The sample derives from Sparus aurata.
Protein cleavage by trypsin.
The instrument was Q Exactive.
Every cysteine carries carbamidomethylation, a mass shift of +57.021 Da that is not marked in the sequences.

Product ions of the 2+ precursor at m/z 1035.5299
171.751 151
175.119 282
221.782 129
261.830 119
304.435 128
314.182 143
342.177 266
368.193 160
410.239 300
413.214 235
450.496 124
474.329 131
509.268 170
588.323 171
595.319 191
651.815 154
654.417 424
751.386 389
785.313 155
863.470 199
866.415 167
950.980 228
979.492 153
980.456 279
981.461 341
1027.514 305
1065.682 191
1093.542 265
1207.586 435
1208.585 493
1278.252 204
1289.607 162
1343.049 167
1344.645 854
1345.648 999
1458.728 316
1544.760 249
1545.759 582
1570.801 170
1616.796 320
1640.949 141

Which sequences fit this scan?
LGGNLASIHNINDYNWIR
Est. probability: 0.98

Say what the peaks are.
175.12 y1+ | 588.32 y4+ | 751.39 y5+ | 866.42 y6+ | 980.46 y7+ | 1093.54 y8+ | 1207.59 y9+ | 1344.65 y10+ | 1544.76 y12+ | 342.18 b4+ | 863.47 b9+ | 509.27 b6-NH3+ | 595.32 b7-H2O+ | 314.18 a4+ | 981.46 y7+ 13C | 1208.59 y9+ 13C | 1345.65 y10+ 13C

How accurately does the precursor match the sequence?
The error is +0.5 ppm, given a calculated m/z of 1035.5294.

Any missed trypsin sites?
No, none.

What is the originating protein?
Galactose-specific lectin nattectin-like (LOC115585363, A0A671YZV5), residues 78 to 95 (not unique: other genes encoding it, 2).

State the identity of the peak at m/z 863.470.
The ion observed at m/z 863.470 is b9+. It represents the first 9 residues (LGGNLASIH), charge 1+.